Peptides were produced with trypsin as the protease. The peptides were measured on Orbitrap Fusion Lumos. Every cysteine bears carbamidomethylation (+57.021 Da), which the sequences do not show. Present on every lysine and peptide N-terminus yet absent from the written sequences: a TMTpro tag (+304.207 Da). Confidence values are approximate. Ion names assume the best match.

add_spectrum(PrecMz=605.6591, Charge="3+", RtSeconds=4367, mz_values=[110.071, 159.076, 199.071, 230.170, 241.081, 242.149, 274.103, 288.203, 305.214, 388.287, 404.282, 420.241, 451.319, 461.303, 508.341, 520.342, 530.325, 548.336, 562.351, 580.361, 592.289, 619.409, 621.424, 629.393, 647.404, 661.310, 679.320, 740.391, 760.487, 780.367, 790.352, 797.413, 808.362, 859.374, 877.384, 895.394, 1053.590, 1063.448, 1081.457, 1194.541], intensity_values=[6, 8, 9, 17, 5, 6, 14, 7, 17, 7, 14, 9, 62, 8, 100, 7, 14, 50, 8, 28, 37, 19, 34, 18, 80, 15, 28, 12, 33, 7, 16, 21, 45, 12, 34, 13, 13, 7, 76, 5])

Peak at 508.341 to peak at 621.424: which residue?
Gap: 113.083 | Match: leucine or isoleucine (L/I) | Residue mass: 113.084

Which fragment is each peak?
451.319: y1 | 508.341: y2 | 621.424: y3 | 420.241: b1 | 592.289: b3 | 679.320: b4 | 808.362: b5 | 895.394: b6 | 1081.457: b8 | 1194.541: b9 | 661.310: b4-H2O | 790.352: b5-H2O | 877.384: b6-H2O | 1063.448: b8-H2O | 780.367: a5 | 159.076: internal SA | 274.103: internal SAD | 305.214: tag ion

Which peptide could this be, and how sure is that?
DGDSESADLLGK, confident, 99%
Probable second peptide in the scan: VGSVLQEGCEK, 3+, precursor 605.34. Ions: 461.303: b2 | 548.336: b3 | 580.361: y2 | 647.404: b4 | 740.391: y3 | 760.487: b5 | 797.413: y4